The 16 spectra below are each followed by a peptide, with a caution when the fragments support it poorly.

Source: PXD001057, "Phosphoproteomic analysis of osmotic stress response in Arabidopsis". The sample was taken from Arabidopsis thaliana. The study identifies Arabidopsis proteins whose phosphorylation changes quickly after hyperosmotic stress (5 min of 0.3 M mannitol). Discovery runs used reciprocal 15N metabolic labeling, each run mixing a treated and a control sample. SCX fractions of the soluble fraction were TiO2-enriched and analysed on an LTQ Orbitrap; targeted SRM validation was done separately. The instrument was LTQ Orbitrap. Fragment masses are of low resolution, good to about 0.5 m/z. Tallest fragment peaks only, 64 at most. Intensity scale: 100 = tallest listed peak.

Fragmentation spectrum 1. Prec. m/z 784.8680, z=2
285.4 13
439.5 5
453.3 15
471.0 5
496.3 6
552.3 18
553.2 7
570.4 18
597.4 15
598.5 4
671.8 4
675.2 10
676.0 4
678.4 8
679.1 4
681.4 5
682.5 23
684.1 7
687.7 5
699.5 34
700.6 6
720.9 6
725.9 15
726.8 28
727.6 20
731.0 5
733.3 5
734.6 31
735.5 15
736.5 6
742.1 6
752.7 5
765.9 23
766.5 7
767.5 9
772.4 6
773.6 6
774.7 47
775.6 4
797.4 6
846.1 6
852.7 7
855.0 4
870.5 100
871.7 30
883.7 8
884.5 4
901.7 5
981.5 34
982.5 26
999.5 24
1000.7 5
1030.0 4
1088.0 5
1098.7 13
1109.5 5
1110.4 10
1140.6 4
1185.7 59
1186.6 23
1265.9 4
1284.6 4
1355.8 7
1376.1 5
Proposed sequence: NVAVSVEPTSSS(+79.97)GVR - 0.40; else NVAVSVEPTSS(+79.97)SGVR - 0.30; else NVAVSVEPTS(+79.97)SSGVR - 0.20; else NVAVSVEPT(+79.97)SSSGVR - 0.05
Source protein: Sister chromatid cohesion protein PDS5 homolog D (PDS5D, A8MRD9); Position in protein: 644-658; Observed mass: 1567.721 Da
Peak identities under the best match:
* 773.6 = y7
* 870.5 = y8
* 999.5 = y9
* 1098.7 = y10
* 1185.7 = y11
* 1355.8 = y13
* 678.4 = y13 2+
* 285.4 = b3
* 570.4 = b6
* 699.5 = b7
* 675.2 = y7-H3PO4
* 772.4 = y8-H3PO4
* 901.7 = y9-H3PO4
* 453.3 = b5-H2O
* 552.3 = b6-H2O
* 681.4 = b7-H2O
* 682.5 = b7-NH3
* 1140.6 = b12-H3PO4
* 553.2 = b6-H2O isotope
* 700.6 = b7 isotope
* 871.7 = y8 isotope

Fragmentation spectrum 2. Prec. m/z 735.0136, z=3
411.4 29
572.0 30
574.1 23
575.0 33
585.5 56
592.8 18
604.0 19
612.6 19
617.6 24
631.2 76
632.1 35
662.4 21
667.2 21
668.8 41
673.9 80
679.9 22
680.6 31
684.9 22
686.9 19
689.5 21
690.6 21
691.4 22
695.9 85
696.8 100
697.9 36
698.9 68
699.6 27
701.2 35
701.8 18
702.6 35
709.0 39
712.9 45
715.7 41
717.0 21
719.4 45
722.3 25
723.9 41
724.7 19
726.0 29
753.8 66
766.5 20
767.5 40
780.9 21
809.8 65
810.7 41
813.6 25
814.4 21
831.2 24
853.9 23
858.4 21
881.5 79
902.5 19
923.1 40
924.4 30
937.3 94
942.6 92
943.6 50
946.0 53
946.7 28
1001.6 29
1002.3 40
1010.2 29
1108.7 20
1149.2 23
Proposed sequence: ALQETEYANKIEDISSS(+79.97)PK - 0.85; else ALQETEYANKIEDISS(+79.97)SPK - 0.10; else ALQETEYANKIEDIS(+79.97)SSPK - 0.05
Chemical formula: C91H148N23O38P; Theoretical neutral mass: 2202.0093 Da; Source protein: Protein WEAK CHLOROPLAST MOVEMENT UNDER BLUE LIGHT-like 2 (WEL2, Q9C638); Position in protein: 567-585; Observed mass: 2202.019 Da
Peak identities under the best match:
* 411.4 = y3
* 585.5 = y5
* 813.6 = y7
* 942.6 = y8
* 684.9 = y12 2+
* 766.5 = y13 2+
* 831.2 = y14 2+
* 881.5 = y15 2+
* 946.0 = y16 2+
* 1010.2 = y17 2+
* 673.9 = y17 3+
* 575.0 = b10 2+
* 695.9 = b12 2+
* 753.8 = b13 2+
* 853.9 = b15 2+
* 702.6 = parent-H3PO4 3+
* 943.6 = y8 isotope

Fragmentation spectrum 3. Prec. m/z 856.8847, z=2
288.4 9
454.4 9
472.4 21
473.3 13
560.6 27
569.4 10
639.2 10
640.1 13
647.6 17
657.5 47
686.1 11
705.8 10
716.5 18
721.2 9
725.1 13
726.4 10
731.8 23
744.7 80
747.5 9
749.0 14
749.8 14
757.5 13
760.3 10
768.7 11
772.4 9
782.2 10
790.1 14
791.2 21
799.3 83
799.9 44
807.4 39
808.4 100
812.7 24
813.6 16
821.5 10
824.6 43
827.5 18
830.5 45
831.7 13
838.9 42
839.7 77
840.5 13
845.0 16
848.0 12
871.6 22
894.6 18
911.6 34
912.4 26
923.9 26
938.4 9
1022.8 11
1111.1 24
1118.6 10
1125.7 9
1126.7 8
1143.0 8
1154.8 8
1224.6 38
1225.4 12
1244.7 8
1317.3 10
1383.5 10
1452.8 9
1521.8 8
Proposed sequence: QSSSVNAQS(+79.97)PSSGQLR - 0.75; else QSSSVNAQSPS(+79.97)SGQLR - 0.15; else QSSSVNAQSPSS(+79.97)GQLR - 0.10
Source protein: Dof zinc finger protein DOF1.1 (DOF1.1, Q8L9V6); Position in protein: 147-162; Observed mass: 1711.755 Da
Peak identities under the best match:
* 288.4 = y2
* 560.6 = y5
* 647.6 = y6
* 744.7 = y7
* 911.6 = y8
* 1224.6 = y11
* 749.8 = y14 2+
* 894.6 = y8-NH3
* 472.4 = b5-NH3
* 871.6 = b9-H3PO4
* 1521.8 = b15-NH3
* 848.0 = parent-H2O 2+
* 912.4 = y8 isotope

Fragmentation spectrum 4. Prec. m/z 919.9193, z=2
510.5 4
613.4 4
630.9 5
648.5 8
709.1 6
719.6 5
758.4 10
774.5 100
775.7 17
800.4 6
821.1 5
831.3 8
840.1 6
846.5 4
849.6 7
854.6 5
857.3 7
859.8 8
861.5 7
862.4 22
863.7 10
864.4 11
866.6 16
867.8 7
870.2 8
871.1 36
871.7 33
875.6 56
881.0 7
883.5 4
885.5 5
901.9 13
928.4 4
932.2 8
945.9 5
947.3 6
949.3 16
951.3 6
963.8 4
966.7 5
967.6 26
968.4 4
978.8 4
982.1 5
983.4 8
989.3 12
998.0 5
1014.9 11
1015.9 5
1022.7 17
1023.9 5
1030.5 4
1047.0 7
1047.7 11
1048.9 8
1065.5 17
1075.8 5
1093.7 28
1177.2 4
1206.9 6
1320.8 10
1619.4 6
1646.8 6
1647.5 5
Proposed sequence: no reliable match
Observed mass: 1837.824 Da

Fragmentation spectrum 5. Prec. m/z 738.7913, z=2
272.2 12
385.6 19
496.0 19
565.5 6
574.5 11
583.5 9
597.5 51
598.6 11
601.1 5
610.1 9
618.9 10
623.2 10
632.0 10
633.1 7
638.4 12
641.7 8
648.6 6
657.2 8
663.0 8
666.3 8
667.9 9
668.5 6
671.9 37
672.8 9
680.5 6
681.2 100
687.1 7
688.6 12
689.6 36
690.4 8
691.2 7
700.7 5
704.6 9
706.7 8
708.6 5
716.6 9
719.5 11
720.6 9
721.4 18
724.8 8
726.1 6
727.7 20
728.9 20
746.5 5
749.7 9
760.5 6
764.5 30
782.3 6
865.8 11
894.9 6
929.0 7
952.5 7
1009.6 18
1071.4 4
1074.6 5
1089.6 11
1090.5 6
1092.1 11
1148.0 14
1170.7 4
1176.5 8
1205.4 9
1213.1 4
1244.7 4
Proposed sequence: AAASS(+79.97)GSST(+79.97)PDLPR - 0.50; else AAAS(+79.97)SGSST(+79.97)PDLPR - 0.30; else AAASSGS(+79.97)ST(+79.97)PDLPR - 0.10
Source protein: Phototropic-responsive NPH3 family protein NPY2 (NPY2, O80970); Position in protein: 489-502; Observed mass: 1475.568 Da
Peak identities under the best match:
* 272.2 = y2
* 385.6 = y3
* 597.5 = y5
* 865.8 = y7
* 952.5 = y8
* 1009.6 = y9
* 1176.5 = y10
* 667.9 = y12 2+
* 1205.4 = b12
* 680.5 = y6-H3PO4
* 760.5 = y6-H2O
* 583.5 = y11-H3PO4 2+
* 782.3 = b9-H3PO4
* 1074.6 = b11-H2O
* 689.6 = parent-H3PO4 2+
* 598.6 = y5 isotope

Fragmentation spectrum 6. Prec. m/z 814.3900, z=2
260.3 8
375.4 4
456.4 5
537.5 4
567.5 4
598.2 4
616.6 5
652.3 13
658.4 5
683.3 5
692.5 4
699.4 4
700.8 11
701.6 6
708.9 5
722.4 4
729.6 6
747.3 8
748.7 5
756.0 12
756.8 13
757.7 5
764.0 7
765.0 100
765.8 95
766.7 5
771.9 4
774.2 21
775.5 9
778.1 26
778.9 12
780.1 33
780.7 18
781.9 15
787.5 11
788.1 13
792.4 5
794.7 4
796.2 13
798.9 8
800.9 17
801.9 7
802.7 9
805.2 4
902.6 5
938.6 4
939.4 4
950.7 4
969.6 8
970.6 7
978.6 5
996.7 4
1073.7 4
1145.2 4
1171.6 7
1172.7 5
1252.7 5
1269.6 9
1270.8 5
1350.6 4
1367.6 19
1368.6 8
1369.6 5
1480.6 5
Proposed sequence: ILNDSDS(+79.97)GELKDIK via the M+1 peak - 0.95
Chemical formula: C65H112N17O29P; Theoretical neutral mass: 1625.7549 Da; Observed mass: 1626.765 Da (M+1 peak)
Peak identities:
* 260.3 = y2
* 375.4 = y3
* 616.6 = y5
* 802.7 = y7
* 969.6 = y8
* 1171.6 = y10
* 700.8 = y12 2+
* 456.4 = b4
* 658.4 = b6
* 1252.7 = b11
* 1367.6 = b12
* 1480.6 = b13
* 1073.7 = y10-H3PO4
* 537.5 = y10-H3PO4 2+
* 1350.6 = b12-NH3
* 1269.6 = b12-H3PO4 or y11-NH3
* 765.0 = parent-H3PO4 2+
* 805.2 = parent-H2O 2+
* 1172.7 = y10 isotope
* 1368.6 = b12 isotope

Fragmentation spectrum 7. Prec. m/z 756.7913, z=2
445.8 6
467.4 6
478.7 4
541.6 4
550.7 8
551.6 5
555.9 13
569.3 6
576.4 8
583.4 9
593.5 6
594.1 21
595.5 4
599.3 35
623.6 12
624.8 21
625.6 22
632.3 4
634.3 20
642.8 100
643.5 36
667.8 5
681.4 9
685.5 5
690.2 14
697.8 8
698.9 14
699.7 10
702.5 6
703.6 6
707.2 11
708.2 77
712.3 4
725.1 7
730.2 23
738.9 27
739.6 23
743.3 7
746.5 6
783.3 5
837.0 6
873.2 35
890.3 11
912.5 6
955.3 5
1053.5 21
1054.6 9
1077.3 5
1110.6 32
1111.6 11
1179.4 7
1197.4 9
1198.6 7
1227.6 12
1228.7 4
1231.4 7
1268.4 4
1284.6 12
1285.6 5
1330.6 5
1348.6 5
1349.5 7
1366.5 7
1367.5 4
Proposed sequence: DISSGYC(+57.02)M(+15.99)S(+79.97)PTAK - 0.95; else DISSGYC(+57.02)M(+15.99)SPT(+79.97)AK - 0.05
Chemical formula: C58H94N15O26PS2; Theoretical neutral mass: 1511.5673 Da; Source protein: Ethylene-insensitive protein 2 (EIN2, Q9S814); Position in protein: 723-735; Observed mass: 1511.568 Da
Peak identities under the best match:
* 583.4 = y5
* 730.2 = y6
* 890.3 = y7
* 445.8 = y7 2+
* 1053.5 = y8
* 1110.6 = y9
* 555.9 = y9 2+
* 1197.4 = y10
* 599.3 = y10 2+
* 1284.6 = y11
* 642.8 = y11 2+
* 623.6 = b6
* 783.3 = b7
* 1366.5 = b12
* 632.3 = y6-H3PO4
* 712.3 = y6-H2O
* 955.3 = y8-H3PO4
* 1179.4 = y10-H2O
* 594.1 = y11-H3PO4 2+
* 912.5 = b8-H2O
* 1348.6 = b12-H2O
* 595.5 = a6
* 708.2 = parent-H3PO4 2+
* 1054.6 = y8 isotope
* 1111.6 = y9 isotope
* 1198.6 = y10 isotope
* 1285.6 = y11 isotope
* 1367.5 = b12 isotope

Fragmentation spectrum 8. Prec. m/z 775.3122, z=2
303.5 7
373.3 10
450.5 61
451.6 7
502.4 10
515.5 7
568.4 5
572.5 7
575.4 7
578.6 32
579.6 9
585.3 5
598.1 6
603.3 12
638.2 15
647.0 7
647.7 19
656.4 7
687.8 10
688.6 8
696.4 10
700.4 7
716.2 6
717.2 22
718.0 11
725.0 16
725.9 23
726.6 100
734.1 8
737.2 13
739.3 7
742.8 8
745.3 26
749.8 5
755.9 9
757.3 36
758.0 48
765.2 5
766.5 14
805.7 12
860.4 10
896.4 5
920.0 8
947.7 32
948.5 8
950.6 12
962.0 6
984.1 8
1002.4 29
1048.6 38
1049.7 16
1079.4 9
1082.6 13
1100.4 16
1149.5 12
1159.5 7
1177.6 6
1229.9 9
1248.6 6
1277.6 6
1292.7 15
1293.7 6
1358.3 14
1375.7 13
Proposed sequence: SAVDETSDS(+79.97)GAFQR - 0.98
Chemical formula: C59H93N18O29P; Theoretical neutral mass: 1548.6093 Da; Observed mass: 1548.610 Da
Peak identities:
* 303.5 = y2
* 450.5 = y3
* 578.6 = y5
* 745.3 = y6
* 860.4 = y7
* 947.7 = y8
* 1048.6 = y9
* 1177.6 = y10
* 1292.7 = y11
* 647.0 = y11 2+
* 696.4 = y12 2+
* 373.3 = b4
* 502.4 = b5
* 603.3 = b6
* 805.7 = b8
* 1100.4 = b11
* 1375.7 = b13
* 950.6 = y9-H3PO4
* 1159.5 = y10-H2O
* 598.1 = y11-H3PO4 2+
* 585.3 = b6-H2O
* 1002.4 = b11-H3PO4
* 1082.6 = b11-H2O
* 1149.5 = b12-H3PO4
* 1277.6 = b13-H3PO4
* 575.4 = a6
* 726.6 = parent-H3PO4 2+
* 766.5 = parent-H2O 2+
* 451.6 = y3 isotope
* 579.6 = y5 isotope
* 1049.7 = y9 isotope

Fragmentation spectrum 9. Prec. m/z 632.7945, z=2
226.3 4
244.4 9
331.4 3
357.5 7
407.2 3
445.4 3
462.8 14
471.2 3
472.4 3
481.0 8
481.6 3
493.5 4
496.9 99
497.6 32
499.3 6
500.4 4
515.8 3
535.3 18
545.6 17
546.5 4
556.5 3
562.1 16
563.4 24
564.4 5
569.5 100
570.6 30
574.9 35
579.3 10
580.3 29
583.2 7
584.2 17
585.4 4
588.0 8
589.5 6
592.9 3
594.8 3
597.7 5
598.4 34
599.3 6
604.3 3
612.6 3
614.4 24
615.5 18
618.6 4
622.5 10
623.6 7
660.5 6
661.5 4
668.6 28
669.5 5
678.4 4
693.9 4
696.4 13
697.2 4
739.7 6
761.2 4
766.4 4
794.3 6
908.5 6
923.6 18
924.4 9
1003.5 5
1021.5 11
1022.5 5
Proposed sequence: SSS(+79.97)PSAVPDLPK - 0.95
Chemical formula: C51H86N13O22P; Theoretical neutral mass: 1263.5748 Da; Observed mass: 1263.574 Da
Peak identities:
* 244.4 = y2
* 357.5 = y3
* 569.5 = y5
* 668.6 = y6
* 739.7 = y7
* 696.4 = b7
* 908.5 = b9
* 1021.5 = b10
* 226.3 = y2-H2O
* 496.9 = y10-H3PO4 2+
* 499.3 = b6-H3PO4
* 579.3 = b6-H2O
* 598.4 = b7-H3PO4
* 678.4 = b7-H2O
* 1003.5 = b10-H2O
* 923.6 = y9 or b10-H3PO4
* 584.2 = parent-H3PO4 2+
* 570.6 = y5 isotope
* 599.3 = b7-H3PO4 isotope
* 669.5 = y6 isotope
* 697.2 = b7 isotope
* 1022.5 = b10 isotope

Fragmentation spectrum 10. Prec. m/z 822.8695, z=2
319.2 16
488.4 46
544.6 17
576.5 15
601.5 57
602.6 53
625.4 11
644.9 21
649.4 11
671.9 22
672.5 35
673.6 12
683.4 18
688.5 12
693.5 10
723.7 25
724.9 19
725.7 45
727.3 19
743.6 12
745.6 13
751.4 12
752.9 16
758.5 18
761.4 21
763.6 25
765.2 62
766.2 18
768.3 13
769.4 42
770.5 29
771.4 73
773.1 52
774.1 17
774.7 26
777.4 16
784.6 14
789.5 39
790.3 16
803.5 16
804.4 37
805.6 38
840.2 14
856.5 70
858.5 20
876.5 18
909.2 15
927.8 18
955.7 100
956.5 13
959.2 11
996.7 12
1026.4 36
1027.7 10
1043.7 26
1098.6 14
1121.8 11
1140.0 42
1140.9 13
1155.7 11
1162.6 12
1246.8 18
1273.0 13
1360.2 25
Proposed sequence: GGGGGGYLAVSS(+79.97)PVSGDK - 0.98
Chemical formula: C66H106N19O28P; Theoretical neutral mass: 1643.7192 Da; Observed mass: 1643.724 Da
Peak identities:
* 319.2 = y3
* 769.4 = y7
* 856.5 = y8
* 955.7 = y9
* 1026.4 = y10
* 1140.0 = y11
* 789.5 = b10
* 876.5 = b11
* 1043.7 = b12
* 751.4 = y7-H2O
* 758.5 = y8-H3PO4
* 488.4 = b7-H2O
* 601.5 = b8-H2O
* 672.5 = b9-H2O
* 858.5 = b11-H2O
* 673.6 = b9-H2O isotope
* 956.5 = y9 isotope
* 1140.9 = y11 isotope

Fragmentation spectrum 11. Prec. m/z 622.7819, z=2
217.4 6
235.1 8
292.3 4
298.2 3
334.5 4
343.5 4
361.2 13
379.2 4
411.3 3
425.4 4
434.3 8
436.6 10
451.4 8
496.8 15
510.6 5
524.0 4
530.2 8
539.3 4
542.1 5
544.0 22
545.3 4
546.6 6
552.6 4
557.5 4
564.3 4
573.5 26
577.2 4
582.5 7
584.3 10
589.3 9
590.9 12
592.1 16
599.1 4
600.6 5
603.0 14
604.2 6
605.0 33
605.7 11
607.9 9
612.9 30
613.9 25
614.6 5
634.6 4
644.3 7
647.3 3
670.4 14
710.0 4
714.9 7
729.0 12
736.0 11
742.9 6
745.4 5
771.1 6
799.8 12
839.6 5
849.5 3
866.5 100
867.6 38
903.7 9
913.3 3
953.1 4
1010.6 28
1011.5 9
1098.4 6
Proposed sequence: FSGSPVSTGT(+79.97)PK - 0.80; else FSGSPVS(+79.97)TGTPK - 0.10; else FSGSPVST(+79.97)GTPK - 0.05
Source protein: Protein WEAK CHLOROPLAST MOVEMENT UNDER BLUE LIGHT 1 (WEB1, O48724); Position in protein: 145-156; Observed mass: 1243.549 Da
Peak identities under the best match:
* 425.4 = y3
* 670.4 = y6
* 866.5 = y8
* 1010.6 = y10
* 235.1 = b2
* 292.3 = b3
* 379.2 = b4
* 849.5 = y8-NH3
* 496.8 = y10-H2O 2+
* 361.2 = b4-H2O
* 644.3 = b7-H2O
* 745.4 = b8-H2O
* 903.7 = b10-H3PO4
* 867.6 = y8 isotope
* 1011.5 = y10 isotope

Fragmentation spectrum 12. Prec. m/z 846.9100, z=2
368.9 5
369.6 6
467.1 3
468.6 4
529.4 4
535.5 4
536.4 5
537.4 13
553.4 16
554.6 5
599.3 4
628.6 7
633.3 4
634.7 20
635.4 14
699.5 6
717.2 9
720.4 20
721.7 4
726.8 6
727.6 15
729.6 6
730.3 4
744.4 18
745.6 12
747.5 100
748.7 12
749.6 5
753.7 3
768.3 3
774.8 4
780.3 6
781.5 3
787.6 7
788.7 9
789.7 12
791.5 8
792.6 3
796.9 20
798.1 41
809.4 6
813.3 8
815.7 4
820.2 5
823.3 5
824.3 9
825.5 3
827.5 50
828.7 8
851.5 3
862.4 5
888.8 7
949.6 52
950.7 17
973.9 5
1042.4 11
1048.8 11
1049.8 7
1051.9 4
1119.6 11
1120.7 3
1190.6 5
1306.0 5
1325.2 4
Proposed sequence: FLQNAAVSAAS(+79.97)PSPPR - 0.60; else FLQNAAVSAASPS(+79.97)PPR - 0.35
Source protein: Triphosphate tunnel metalloenzyme 3 (TTM3, Q9SIY3); Position in protein: 55-70; Observed mass: 1691.805 Da
Peak identities under the best match:
* 553.4 = y5
* 720.4 = y6
* 791.5 = y7
* 862.4 = y8
* 949.6 = y9
* 1048.8 = y10
* 1119.6 = y11
* 717.2 = y14 2+
* 744.4 = b7
* 535.5 = y5-H2O
* 536.4 = y5-NH3
* 851.5 = y9-H3PO4
* 727.6 = b7-NH3
* 798.1 = parent-H3PO4 2+
* 554.6 = y5 isotope
* 792.6 = y7 isotope
* 1049.8 = y10 isotope
* 1120.7 = y11 isotope

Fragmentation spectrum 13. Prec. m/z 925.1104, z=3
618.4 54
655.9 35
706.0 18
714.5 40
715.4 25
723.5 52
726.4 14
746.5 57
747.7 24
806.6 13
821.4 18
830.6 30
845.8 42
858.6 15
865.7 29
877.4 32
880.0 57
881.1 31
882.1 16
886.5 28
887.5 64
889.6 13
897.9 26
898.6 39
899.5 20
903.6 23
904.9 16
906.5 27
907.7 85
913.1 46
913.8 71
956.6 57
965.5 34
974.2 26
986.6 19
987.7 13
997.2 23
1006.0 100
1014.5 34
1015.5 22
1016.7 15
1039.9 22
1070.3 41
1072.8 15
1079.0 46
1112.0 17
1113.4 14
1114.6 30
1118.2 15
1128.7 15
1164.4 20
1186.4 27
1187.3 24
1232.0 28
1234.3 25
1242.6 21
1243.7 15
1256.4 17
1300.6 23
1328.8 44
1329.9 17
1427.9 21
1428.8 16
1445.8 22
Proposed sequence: no reliable match
Observed mass: 2772.309 Da

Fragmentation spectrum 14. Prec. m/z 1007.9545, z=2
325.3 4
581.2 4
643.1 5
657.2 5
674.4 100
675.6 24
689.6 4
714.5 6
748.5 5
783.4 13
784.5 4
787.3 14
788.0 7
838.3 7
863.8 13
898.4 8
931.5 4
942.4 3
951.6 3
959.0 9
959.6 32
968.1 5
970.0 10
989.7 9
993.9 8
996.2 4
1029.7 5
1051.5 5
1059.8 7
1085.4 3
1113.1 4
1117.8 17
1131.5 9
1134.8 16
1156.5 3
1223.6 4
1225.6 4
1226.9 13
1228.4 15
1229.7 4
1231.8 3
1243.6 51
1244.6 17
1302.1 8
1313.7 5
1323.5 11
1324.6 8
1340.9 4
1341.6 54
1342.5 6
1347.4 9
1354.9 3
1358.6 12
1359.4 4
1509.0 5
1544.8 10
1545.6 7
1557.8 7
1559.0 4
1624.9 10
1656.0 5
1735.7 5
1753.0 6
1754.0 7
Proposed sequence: NQVEWGS(+79.97)PSYLPGEKPF - 0.90; else NQVEWGSPS(+79.97)YLPGEKPF - 0.05
Chemical formula: C90H128N21O30P; Theoretical neutral mass: 2013.8874 Da; Source protein: WEB family protein At5g55860 (At5g55860, Q9LVQ4); Position in protein: 633-649; Observed mass: 2013.894 Da
Peak identities under the best match:
* 674.4 = y6
* 787.3 = y7
* 1134.8 = y10
* 1358.6 = y12
* 1544.8 = y13
* 714.5 = b6
* 1228.4 = b10
* 1341.6 = b11
* 1624.9 = b14
* 1753.0 = b15
* 325.3 = b3-NH3
* 783.4 = b7-H3PO4
* 1243.6 = b11-H3PO4
* 1323.5 = b11-H2O
* 1735.7 = b15-NH3
* 1313.7 = a11
* 959.0 = parent-H3PO4 2+
* 675.6 = y6 isotope
* 784.5 = b7-H3PO4 isotope
* 1244.6 = b11-H3PO4 isotope
* 1342.5 = b11 isotope
* 1754.0 = b15 isotope

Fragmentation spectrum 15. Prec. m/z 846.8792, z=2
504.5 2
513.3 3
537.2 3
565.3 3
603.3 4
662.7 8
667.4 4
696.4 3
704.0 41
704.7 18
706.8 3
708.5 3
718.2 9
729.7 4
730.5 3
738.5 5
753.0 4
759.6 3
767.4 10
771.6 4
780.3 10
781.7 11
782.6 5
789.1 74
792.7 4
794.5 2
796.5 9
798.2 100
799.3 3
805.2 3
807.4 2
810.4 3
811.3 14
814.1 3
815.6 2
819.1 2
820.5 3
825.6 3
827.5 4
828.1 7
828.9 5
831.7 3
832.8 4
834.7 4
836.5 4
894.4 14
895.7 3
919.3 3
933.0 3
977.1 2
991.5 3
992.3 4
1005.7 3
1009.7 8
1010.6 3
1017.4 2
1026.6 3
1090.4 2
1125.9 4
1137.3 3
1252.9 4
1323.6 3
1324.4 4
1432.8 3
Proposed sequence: TST(+79.97)ADKDLNYLESR - 0.85; else TS(+79.97)TADKDLNYLESR - 0.10
Chemical formula: C67H110N19O30P; Theoretical neutral mass: 1691.7404 Da; Source protein: THO complex subunit 2 (THO2, F4IAT2); Position in protein: 1374-1387; Observed mass: 1691.744 Da
Peak identities under the best match:
* 504.5 = y4
* 781.7 = y6
* 1009.7 = y8
* 1252.9 = y10
* 662.7 = y11 2+
* 796.5 = y13 2+
* 1026.6 = b9
* 991.5 = y8-H2O
* 704.0 = y12-H3PO4 2+
* 894.4 = b8-H2O or y7
* 798.2 = parent-H3PO4 2+
* 782.6 = y6 isotope
* 1010.6 = y8 isotope

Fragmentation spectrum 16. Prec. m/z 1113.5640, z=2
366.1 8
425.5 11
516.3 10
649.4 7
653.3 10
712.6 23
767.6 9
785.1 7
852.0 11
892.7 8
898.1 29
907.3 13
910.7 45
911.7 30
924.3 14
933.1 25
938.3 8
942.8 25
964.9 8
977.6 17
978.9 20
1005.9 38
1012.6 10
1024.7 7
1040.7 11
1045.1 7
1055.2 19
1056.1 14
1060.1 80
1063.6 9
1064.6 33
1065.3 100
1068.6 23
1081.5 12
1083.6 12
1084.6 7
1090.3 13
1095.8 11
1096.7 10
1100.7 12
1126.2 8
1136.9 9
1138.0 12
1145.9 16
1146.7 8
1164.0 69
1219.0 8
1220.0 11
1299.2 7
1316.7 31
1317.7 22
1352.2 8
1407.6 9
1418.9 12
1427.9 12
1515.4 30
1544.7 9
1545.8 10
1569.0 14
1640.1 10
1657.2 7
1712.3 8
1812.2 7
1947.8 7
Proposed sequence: VEITLRPTPPPPQAAAATAAS(+79.97)S - 0.95
Chemical formula: C94H157N26O34P; Theoretical neutral mass: 2225.1093 Da; Source protein: Costars family protein At4g33640 (At4g33640, Q8LBN7); Position in protein: 74-95; Observed mass: 2225.113 Da
Peak identities:
* 516.3 = y5
* 1316.7 = y14
* 712.6 = b6
* 910.7 = b8
* 1569.0 = b15
* 785.1 = b15 2+
* 1640.1 = b16
* 1812.2 = b18
* 1024.7 = y12-H3PO4
* 1055.2 = y21-H2O 2+
* 425.5 = b4-H2O
* 1064.6 = parent-H3PO4 2+
* 911.7 = b8 isotope
* 1317.7 = y14 isotope